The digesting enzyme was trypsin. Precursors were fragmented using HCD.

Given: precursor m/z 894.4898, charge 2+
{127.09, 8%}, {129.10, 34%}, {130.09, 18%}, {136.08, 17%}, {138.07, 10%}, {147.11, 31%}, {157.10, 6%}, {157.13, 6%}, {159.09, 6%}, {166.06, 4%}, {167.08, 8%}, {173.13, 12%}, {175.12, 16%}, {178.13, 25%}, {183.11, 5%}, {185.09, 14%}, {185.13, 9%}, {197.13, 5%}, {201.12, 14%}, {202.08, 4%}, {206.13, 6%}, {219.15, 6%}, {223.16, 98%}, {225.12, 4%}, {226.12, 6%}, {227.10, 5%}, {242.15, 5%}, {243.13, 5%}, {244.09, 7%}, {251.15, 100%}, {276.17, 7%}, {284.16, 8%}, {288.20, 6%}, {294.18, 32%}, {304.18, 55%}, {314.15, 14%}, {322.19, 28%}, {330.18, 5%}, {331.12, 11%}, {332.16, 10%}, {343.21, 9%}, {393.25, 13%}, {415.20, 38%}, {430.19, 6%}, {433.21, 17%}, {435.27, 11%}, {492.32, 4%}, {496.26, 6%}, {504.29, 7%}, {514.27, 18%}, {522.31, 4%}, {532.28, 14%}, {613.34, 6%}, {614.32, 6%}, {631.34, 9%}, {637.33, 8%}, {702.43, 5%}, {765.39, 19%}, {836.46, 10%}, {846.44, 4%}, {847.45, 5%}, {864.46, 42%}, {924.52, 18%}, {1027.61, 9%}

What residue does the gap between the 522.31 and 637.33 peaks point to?
The distance between the peaks is 115.02, which fits the residue mass of aspartate (D), 115.03.

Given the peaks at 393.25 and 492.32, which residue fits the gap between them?
The peaks are 99.07 apart, matching valine (V) with residue mass 99.07.

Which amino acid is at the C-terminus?
Lysine (K).

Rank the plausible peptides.
1. HLALSDQVPSFTVVFK | 0.99

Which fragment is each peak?
129.10 (y(1)-H2O) | 130.09 (y(1)-NH3) | 147.11 (y(1)) | 157.10 (int(PS-CO)) | 157.13 (int(LA-CO)) | 167.08 (int(PS-H2O)) | 173.13 (int(LS-CO)) | 183.11 (int(LS-H2O)) | 185.09 (int(PS)) | 185.13 (int(LA)) | 197.13 (int(VP)) | 201.12 (int(LS)) | 223.16 (a(2)) | 244.09 (int(DQ)) | 251.15 (b(2)) | 276.17 (y(2)-H2O) | 284.16 (int(VPS)) | 294.18 (y(2)) | 304.18 (b(3)-H2O) | 314.15 (int(PSF-H2O)) | 322.19 (b(3)) | 331.12 (int(SDQ)) | 332.16 (int(PSF)) | 393.25 (y(3)) | 430.19 (int(SDQV)) | 433.21 (int(PSFT)) | 435.27 (b(4)) | 492.32 (y(4)) | 522.31 (b(5)) | 532.28 (int(PSFTV)) | 631.34 (int(PSFTVV)) | 637.33 (b(6)) | 765.39 (b(7)) | 836.46 (a(8)) | 846.44 (b(8)-H2O) | 864.46 (b(8)) | 924.52 (y(8))

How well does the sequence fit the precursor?
Computed m/z 894.4882, giving +1.8 ppm error.

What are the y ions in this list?
y1, y2, y3, y4 and y8.